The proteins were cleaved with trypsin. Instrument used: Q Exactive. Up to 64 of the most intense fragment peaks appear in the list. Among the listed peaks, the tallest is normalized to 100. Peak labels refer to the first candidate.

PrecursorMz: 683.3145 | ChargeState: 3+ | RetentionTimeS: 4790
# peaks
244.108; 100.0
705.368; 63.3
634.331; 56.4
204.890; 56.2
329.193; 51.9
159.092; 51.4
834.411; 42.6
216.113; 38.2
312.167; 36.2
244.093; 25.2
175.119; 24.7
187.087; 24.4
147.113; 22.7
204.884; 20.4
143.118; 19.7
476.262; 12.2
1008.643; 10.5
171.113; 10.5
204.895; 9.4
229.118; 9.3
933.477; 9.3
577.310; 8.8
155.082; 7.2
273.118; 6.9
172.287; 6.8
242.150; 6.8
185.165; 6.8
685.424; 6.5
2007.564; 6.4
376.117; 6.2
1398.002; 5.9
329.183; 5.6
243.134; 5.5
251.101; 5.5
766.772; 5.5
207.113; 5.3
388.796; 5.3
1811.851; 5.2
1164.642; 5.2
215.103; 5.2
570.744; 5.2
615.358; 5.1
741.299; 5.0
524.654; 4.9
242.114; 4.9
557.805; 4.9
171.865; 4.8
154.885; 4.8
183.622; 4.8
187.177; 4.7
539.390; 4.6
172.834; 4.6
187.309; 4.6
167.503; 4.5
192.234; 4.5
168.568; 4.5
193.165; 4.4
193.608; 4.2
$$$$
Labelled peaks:
175.119  y1
329.193  y3
476.262  y4
577.310  y5
634.331  y6
705.368  y7
834.411  y8
933.477  y9
244.108  b2
312.167  y3-NH3
741.299  b6-NH3
216.113  a2
155.082  internal PG
215.103  internal VD
229.118  internal VE
244.093  internal DQ
159.092  Imm-W
Assignment: GWVDNWNDQVEAGTFPGR [confident]
Mass error: +1.6 ppm
Matched intensity: 61%
Cleavages seen: 9 of 17
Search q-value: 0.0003
Stretches of unproven order: G1-W2, V3-Q9, P16-G17